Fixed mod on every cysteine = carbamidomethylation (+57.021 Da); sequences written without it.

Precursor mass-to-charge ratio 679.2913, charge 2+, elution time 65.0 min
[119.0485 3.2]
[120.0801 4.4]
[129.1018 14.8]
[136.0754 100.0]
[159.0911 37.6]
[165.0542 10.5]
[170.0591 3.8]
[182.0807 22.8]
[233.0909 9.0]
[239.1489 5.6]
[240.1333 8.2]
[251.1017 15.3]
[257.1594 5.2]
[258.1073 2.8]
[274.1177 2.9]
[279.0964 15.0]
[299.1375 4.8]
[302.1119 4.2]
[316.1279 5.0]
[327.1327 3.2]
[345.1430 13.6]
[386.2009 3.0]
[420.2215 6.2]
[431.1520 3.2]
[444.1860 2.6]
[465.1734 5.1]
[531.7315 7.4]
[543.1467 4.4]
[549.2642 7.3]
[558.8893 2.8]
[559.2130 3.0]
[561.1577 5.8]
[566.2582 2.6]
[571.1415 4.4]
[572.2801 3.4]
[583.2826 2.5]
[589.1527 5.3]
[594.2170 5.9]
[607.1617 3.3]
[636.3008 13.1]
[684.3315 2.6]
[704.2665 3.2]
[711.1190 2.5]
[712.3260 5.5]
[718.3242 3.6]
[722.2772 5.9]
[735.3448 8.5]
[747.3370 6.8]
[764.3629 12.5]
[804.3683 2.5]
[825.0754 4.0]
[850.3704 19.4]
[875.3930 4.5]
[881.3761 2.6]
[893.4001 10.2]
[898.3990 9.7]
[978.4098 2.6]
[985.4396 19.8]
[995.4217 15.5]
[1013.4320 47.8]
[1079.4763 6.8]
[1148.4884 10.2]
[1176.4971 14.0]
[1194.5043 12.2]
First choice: YDWEQKYYY
Reliability: 99%
Modifications: none; Formula: C67H80N12O19; Calculated monoisotopic mass: 1356.5663 Da; Bond coverage: 8 of 8; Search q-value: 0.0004; Protein match: Enhancer of mRNA-decapping protein 4 (EDC4, Q6P2E9); Residues: 126-134; Neutral mass: 1356.568 Da; Order not shown by the fragments: none
Explained peaks:
  136.08 imm(Y)
  159.09 imm(W)
  182.08 y_1
  251.10 a_2
  257.16 int(QK)
  258.11 int(EQ)
  274.12 int(DW-CO)
  279.10 b_2
  302.11 int(DW)
  316.13 int(WE)
  327.13 y_2-H2O
  345.14 y_2
  386.20 int(EQK)
  420.22 int(QKY)
  431.15 int(DWE)
  444.19 int(WEQ)
  465.17 b_3
  531.73 y_7-NH3++
  549.26 int(EQKY)
  559.21 int(DWEQ)
  572.28 int(WEQK)
  583.28 int(QKYY)
  594.22 b_4
  636.30 y_4
  704.27 b_5-H2O
  722.28 b_5
  747.34 y_5-NH3
  764.36 y_5
  850.37 b_6
  875.39 y_6-H2O
  893.40 y_6
  985.44 a_7
  995.42 b_7-H2O
  1013.43 b_7
  1079.48 y_7
  1176.50 b_8
  1194.50 y_8

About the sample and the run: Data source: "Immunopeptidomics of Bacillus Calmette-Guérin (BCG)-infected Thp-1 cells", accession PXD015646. Sample conditions: organism: Homo sapiens infected with Mycobacterium bovis BCG; strain: THP-1; material: macrophage-like cells (PMA-differentiated); treatment: infection with BCG-GFP; extract: HLA class I-bound peptides (W6/32 immunoprecipitation); fraction: pooled odd HPLC fractions. Note that the peptides were measured with no protease digestion. The data come from Orbitrap Fusion Lumos.